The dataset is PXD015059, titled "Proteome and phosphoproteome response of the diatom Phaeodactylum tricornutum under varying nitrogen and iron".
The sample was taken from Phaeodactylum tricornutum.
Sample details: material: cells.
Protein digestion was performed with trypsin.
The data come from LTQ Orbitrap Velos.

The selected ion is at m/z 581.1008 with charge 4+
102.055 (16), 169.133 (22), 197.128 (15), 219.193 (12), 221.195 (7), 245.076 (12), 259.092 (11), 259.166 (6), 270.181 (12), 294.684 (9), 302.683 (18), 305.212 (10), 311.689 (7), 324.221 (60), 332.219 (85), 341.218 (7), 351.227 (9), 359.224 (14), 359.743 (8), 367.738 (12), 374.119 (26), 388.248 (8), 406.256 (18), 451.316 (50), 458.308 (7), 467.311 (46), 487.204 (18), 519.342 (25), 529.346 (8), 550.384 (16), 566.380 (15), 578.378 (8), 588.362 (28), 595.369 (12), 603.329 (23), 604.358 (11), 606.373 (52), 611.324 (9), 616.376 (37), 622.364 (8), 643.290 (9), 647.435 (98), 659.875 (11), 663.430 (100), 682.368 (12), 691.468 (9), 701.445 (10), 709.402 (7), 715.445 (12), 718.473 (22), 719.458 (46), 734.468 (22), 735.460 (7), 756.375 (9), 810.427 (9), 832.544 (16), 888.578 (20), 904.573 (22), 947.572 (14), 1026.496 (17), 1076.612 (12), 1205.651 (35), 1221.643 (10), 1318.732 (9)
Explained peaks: y1 +K(itraq8) = 451.316 | y2 +V = 550.384 | y3 +P(ox) = 663.430 | y3^2 = 332.219 | y4 +A = 734.468 | y4^2 = 367.738 | y6 +GL = 904.573 | b1 +(itraq8)-T = 406.256 | b2 +L = 519.342 | b3 +S = 606.373 | b4 +L = 719.458 | b5 +L = 832.544 | b6 +D = 947.572 | b7 +E = 1076.612 | b8 +E = 1205.651 | b9 +L = 1318.732 | y4-NH3^2 = 359.224 | b3-H2O = 588.362 | b4-H2O = 701.445 | a3 = 578.378 | DE internal = 245.076 | EE internal = 259.092 | LVG internal = 270.181 | VGLA internal = 341.218 | DEE internal = 374.119 | LDEE internal = 487.204 | Imm-E = 102.055 | cleaved tag = 305.212
Top candidate: (itraq8)-TLSLLDEELVGLAP(ox)VK(itraq8)
Estimated confidence: leaning
Neutral mass: 2320.374 Da